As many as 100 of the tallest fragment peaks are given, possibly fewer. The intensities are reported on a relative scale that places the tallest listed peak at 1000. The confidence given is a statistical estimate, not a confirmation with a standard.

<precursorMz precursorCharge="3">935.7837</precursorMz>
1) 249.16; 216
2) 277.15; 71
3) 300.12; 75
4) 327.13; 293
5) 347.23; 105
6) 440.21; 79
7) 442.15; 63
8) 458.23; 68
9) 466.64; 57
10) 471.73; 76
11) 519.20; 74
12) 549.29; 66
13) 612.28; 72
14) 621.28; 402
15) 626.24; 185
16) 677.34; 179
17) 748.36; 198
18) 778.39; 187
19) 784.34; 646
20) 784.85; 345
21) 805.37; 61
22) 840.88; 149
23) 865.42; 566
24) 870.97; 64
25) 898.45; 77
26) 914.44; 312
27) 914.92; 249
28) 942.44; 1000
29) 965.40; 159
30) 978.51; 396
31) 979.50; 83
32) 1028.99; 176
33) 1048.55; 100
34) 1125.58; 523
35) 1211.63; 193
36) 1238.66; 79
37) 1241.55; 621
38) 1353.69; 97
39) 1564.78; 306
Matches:
#1 YIAERDGHPSDPNDIFLSTGASDSIK | 0.99
PTMs: none
Mass error: +1.4 ppm
Share of listed intensity explained: 80%
Bonds covered: 14 of 25
From protein: alanine transaminase (DPMN_092291, A0A9D4R0U8)
Residues whose order the peaks leave open: Y1-I2, A3-D6, P9-D11, P12-N13, G20-A21, S22-D23, S24-K26
Matched peaks: 347.23 (y(3) +SIK), 549.29 (y(5) +SD), 677.34 (y(7) +GA), 778.39 (y(8) +T), 865.42 (y(9) +S), 978.51 (y(10) +L), 1125.58 (y(11) +F), 1238.66 (y(12) +I), 1353.69 (y(13) +D), 1564.78 (y(15) +PN), 277.15 (b(2) +YI), 748.36 (b(6)), 805.37 (b(7) +G), 942.44 (b(8) +H), 471.73 (b(8)++), 1241.55 (b(11) +PSD), 621.28 (b(11)++), 784.34 (b(14)++ +PND), 840.88 (b(15)++ +I), 612.28 (b(11)-H2O++), 249.16 (a(2)), 914.44 (a(8)), 300.12 (internal PSD), 327.13 (internal DPN), 440.21 (internal PNDI), 626.24 (internal PSDPND)

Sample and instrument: The material is from Dreissena polymorpha. Protease: trypsin. Acquisition was done on Q Exactive.